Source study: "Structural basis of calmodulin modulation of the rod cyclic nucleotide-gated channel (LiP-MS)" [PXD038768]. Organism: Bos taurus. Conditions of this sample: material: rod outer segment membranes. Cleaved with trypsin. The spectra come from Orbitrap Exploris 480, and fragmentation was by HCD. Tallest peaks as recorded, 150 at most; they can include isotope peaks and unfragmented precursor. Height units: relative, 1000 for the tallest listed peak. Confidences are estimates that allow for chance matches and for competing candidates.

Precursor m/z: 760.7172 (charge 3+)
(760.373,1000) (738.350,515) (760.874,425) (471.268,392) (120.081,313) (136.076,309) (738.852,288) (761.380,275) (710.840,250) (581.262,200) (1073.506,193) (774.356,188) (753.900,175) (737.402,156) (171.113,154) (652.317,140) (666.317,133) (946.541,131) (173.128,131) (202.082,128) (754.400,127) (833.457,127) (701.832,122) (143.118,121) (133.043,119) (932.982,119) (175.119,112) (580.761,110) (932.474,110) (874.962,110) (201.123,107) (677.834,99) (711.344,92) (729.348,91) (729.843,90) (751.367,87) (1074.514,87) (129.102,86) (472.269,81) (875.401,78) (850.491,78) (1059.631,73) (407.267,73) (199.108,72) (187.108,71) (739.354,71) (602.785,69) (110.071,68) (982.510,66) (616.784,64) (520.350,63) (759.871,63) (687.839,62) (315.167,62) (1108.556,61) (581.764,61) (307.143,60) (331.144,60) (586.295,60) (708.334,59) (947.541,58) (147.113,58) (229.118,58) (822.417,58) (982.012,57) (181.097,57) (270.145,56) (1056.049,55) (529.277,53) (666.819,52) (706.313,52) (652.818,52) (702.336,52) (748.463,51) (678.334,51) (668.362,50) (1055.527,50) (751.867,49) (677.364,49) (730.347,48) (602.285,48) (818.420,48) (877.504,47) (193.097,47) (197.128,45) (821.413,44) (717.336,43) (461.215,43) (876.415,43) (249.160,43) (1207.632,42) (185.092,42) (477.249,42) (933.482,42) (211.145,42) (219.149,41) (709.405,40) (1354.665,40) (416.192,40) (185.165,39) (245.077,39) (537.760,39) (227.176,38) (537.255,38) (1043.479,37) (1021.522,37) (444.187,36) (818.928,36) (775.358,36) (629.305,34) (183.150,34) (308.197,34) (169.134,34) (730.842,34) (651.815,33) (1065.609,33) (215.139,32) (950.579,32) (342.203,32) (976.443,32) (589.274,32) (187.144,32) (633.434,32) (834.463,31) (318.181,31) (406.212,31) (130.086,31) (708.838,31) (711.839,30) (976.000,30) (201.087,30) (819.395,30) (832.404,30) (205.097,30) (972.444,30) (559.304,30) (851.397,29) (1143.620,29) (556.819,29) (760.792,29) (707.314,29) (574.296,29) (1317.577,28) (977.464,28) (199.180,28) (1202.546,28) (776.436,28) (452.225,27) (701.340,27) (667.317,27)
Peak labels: y1 = 175.119, y4 = 471.268, y5 = 586.295, y6 = 717.336, y7 = 774.356, y8 = 875.401, y9 = 976.443, y10 = 1073.506, y10++ = 537.255, y11 = 1202.546, y12 = 1317.577, y19++ = 1055.527, b2 = 171.113, b3 = 331.144, b7 = 737.402, b8 = 850.491, b11 = 1207.632, a2 = 143.118, a7 = 709.405, int PPL = 308.197, int LLD = 342.203, int PPLV = 407.267, int PPLVL = 520.350, int PPLVLL = 633.434, imm(C(cam)) = 133.043, y4 isotope = 472.269, y10++ isotope = 537.760, y7 isotope = 775.358, y10 isotope = 1074.514
Proposed sequence: IGC[Carbamidomethyl]PPLVLLDEPTTGMDPQAR
P(correct): 0.99
PTMs: carbamidomethylation on C3
Formula: C98H162N26O32S2
From protein: Retinal-specific phospholipid-transporting ATPase ABCA4 (ABCA4, F1MWM0)
Protein positions: 2084-2104
Species: Bos taurus
Neutral mass: 2279.130 Da
Termini: one end was not made by the enzyme
Order taken from the database: I1-G2, P4-V7, P18-A20